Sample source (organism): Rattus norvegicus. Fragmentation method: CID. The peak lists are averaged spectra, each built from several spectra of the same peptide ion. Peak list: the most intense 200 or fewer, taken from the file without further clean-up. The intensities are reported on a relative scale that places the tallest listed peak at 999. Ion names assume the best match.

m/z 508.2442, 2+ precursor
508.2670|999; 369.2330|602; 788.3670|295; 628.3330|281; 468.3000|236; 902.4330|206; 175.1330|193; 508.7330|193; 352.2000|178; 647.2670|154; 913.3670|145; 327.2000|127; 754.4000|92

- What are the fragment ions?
  y3-NH3 (352.2000), y3 (369.2330), y4 (468.3000), y5 (628.3330), b5 (647.2670), y6 (788.3670), y7 (902.4330)

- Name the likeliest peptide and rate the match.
  INC(+57.02)C(+57.02)VPPR (confident, 99%)